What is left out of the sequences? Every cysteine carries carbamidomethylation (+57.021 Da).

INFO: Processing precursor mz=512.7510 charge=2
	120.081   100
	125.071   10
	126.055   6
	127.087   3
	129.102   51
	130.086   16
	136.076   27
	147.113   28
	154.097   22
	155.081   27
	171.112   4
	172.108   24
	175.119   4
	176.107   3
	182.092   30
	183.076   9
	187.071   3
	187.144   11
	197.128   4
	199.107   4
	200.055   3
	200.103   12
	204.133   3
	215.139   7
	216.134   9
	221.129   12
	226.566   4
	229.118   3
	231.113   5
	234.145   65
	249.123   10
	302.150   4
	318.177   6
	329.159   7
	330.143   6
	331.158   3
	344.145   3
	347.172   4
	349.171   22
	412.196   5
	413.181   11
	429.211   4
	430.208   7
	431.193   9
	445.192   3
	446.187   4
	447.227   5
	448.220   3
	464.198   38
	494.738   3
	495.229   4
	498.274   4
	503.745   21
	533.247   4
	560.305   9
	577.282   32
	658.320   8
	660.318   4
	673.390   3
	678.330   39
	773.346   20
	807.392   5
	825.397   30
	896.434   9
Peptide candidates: {"QAFTIDDSK": "very high, 99%"}
Formula: C44H69N11O17 | Precursor error: +0.2 ppm | Intensity explained: 78% | Bonds covered: 8 of 8 | Taxon: Fervidobacterium pennivorans | Specificity: one end was not made by the enzyme | Residues the ladder does not order: none
What each peak is: imm F (120.08), y2 (234.15), y1-H2O (129.10), y6 (678.33), y4 (464.20), y5 (577.28), y7 (825.40), b2-H2O (182.09), y1 (147.11), a2 (172.11), y3 (349.17), precursor-H2O^2 (503.75), b7-H2O (773.35), y1-NH3 (130.09), internal FT-CO (221.13), b2 (200.10), internal TI-CO (187.14), internal FT (249.12), y2-H2O (216.13), b4-NH3 (431.19), b2-NH3 (183.08), y8 (896.43), b6-H2O (658.32), b3-H2O (329.16), b4-H2O (430.21), internal TI (215.14), b3-NH3 (330.14), y7-H2O (807.39), internal FT-H2O (231.11), y4-H2O (446.19), b3 (347.17), internal TI-H2O (197.13), y6-H2O (660.32), internal TIDD (445.19), internal IDD (344.15), y3-H2O (331.16), internal ID (229.12), b4 (448.22)

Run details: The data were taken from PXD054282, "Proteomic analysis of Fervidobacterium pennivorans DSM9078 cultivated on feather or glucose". Taxon: Fervidobacterium pennivorans DSM 9078. The sample: strain: DSM 9078; genome: CP003260. enzyme=trypsin. Acquired on Orbitrap Exploris 480.